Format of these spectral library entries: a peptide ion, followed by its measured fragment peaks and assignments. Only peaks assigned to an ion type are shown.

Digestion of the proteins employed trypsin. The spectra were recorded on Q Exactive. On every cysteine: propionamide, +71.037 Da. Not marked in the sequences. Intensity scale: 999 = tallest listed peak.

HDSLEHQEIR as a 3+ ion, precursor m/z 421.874
101.072; 28 "imm(Q)",
102.055; 48 "imm(E)",
110.072; 999 "imm(H)",
112.088; 17 "imm(R-NH3)",
158.092; 40 "y1-NH3",
173.129; 45 "int. SL-CO",
175.072; 20 "int. DS-CO",
175.119; 174 "y1",
201.124; 19 "int. SL",
203.067; 20 "int. DS",
215.139; 14 "int. LE-CO",
225.098; 14 "a2",
235.083; 12 "b2-H2O",
243.134; 16 "int. LE",
249.099; 25 "int. EH-H2O",
253.094; 170 "b2",
258.108; 15 "int. QE",
264.152; 19 "y4-H2O++",
266.125; 21 "int. HQ",
267.109; 23 "int. EH",
271.178; 20 "y2-NH3",
288.204; 185 "y2",
322.115; 17 "b3-H2O",
340.124; 72 "b3",
341.686; 112 "y5++",
360.163; 47 "b6++",
397.201; 28 "y6-H2O++",
399.235; 21 "y3-H2O",
406.208; 15 "y6++",
415.872; 15 "parent-H2O+++",
416.201; 60 "parent-NH3+++",
417.247; 95 "y3",
424.190; 25 "b7++",
435.199; 35 "b4-H2O",
453.209; 70 "b4",
462.750; 14 "y7++",
488.708; 23 "b8++",
506.265; 29 "y8++",
527.296; 28 "y4-H2O",
528.279; 63 "y4-NH3",
545.306; 253 "y4",
554.256; 35 "a5",
555.268; 34 "y9-NH3++",
563.781; 49 "y9++",
582.253; 144 "b5",
665.338; 14 "y5-NH3",
682.365; 116 "y5",
691.318; 13 "a6",
719.313; 16 "b6",
793.399; 16 "y6-H2O",
811.405; 57 "y6"
Probability: 99%

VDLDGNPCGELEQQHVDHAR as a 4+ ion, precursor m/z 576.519
101.072; 255 "imm(Q)",
102.055; 175 "imm(E)",
110.072; 376 "imm(H)",
175.119; 526 "y1",
187.108; 339 "a2",
215.103; 484 "b2",
246.157; 191 "y2",
286.139; 87 "int. LDG",
287.099; 194 "int. DGN",
300.156; 144 "int. GEL",
328.187; 66 "b3",
361.118; 196 "int. CGE",
367.690; 152 "y6++",
383.215; 893 "y3",
458.172; 155 "int. PCGE",
487.234; 200 "y8-NH3++",
498.244; 538 "y4",
551.262; 146 "y9-H2O++",
560.270; 272 "y9++",
563.931; 760 "y14+++",
597.318; 485 "y5",
608.303; 164 "y10-NH3++",
614.276; 208 "b6",
616.811; 344 "y10++",
701.325; 179 "y12-NH3++",
709.842; 999 "y12++",
734.371; 584 "y6",
787.859; 66 "y13-H2O++",
788.361; 155 "y13-NH3++",
796.866; 541 "y13++",
836.880; 66 "y14-NH3++",
837.379; 115 "y14-NH3++ M+1",
845.395; 651 "y14++",
862.426; 215 "y7",
990.488; 212 "y8",
1119.531; 182 "y9"
Probability: 99%

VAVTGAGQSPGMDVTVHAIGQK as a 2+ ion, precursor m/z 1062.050
110.072; 106 "imm(H)",
129.102; 70 "y1-H2O",
143.118; 59 "a2",
147.113; 68 "y1",
171.113; 250 "b2",
186.088; 103 "int. GQ",
201.123; 96 "int. VT",
230.114; 103 "int. TGA",
258.146; 78 "y2-NH3",
270.181; 164 "b3",
272.162; 56 "int. AVT",
329.183; 161 "int. AVTG",
332.194; 265 "y3",
371.229; 88 "b4",
428.250; 79 "b5",
445.277; 170 "y4",
471.292; 62 "a6",
481.276; 75 "b6-H2O",
499.289; 149 "b6",
516.313; 229 "y5",
538.298; 30 "b7-H2O",
556.304; 75 "b7",
653.373; 476 "y6",
666.356; 59 "b8-H2O",
676.853; 150 "y13++",
684.363; 90 "b8",
720.369; 104 "y14++",
752.449; 102 "y7",
753.388; 96 "b9-H2O",
771.404; 114 "b9",
812.911; 82 "y16++",
853.489; 183 "y8",
876.939; 68 "y18++",
918.949; 63 "y19-NH3++",
927.472; 197 "y19++",
952.556; 143 "y9",
976.998; 52 "y20++",
1067.589; 153 "y10",
1198.620; 49 "y11",
1255.653; 103 "y12",
1334.676; 29 "y13-H2O",
1335.671; 56 "y13-NH3",
1352.702; 999 "y13",
1421.702; 58 "y14-H2O",
1422.705; 58 "y14-NH3",
1439.735; 441 "y14",
1550.754; 79 "y15-NH3",
1567.780; 58 "y15",
1607.784; 52 "b17",
1624.814; 243 "y16",
1678.829; 30 "b18",
1695.838; 61 "y17",
1752.857; 91 "y18",
1853.929; 32 "y19"
Probability: 99%

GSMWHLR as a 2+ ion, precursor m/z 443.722
104.053; 791 "imm(M)",
110.072; 389 "imm(H)",
112.087; 60 "imm(R-NH3)",
117.066; 139 "a2",
145.061; 118 "b2",
158.093; 119 "y1-NH3",
159.092; 803 "imm(W)",
175.119; 781 "y1",
251.149; 91 "int. HL",
258.091; 110 "b3-H2O",
271.177; 69 "y2-NH3",
288.204; 368 "y2",
297.662; 264 "y4-NH3++",
306.175; 216 "y4++",
324.147; 147 "int. WH",
371.694; 122 "y5++",
408.237; 126 "y3-NH3",
415.211; 56 "y6++",
425.263; 938 "y3",
437.230; 69 "int. WHL",
594.311; 104 "y4-NH3",
611.342; 999 "y4",
742.384; 270 "y5"
Probability: 99%